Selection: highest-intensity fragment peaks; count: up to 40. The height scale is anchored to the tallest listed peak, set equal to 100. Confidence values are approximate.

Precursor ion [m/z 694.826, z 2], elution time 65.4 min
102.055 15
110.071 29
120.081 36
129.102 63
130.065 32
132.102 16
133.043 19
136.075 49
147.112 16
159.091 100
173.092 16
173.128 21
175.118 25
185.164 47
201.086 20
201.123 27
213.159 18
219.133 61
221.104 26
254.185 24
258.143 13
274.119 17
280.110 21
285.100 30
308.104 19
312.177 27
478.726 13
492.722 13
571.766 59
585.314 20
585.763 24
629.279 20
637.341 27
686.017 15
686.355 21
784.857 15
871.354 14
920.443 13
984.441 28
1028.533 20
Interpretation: M[Oxidation]HDEKVDLWSL
Match confidence: almost certain
Lower-ranked matches: none in contention
Molecular formula: C61H93N15O20S
Fragment assignments:
ion	m/z
y(1)	132.102
y(2)	219.133
b(2)	285.100
b(7)	871.354
b(8)	984.441
b(8)²⁺	492.722
b(9)²⁺	585.763
b(10)²⁺	629.279
y(2)-H2O	201.123
b(2)-CH4SO	221.104
b(8)-CH4SO	920.443
immonium E	102.055
immonium H	110.071
immonium W	159.091

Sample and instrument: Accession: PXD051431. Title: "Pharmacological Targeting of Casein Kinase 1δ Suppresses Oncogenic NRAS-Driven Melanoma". The sample was obtained from Homo sapiens. Experimental condition: material: cells; treatment: bait: FLAG-S-USP46; extract: tandem affinity purification (anti-FLAG then S-protein). Proteins were cut into peptides with trypsin. Which instrument and fragmentation? Q Exactive and HCD.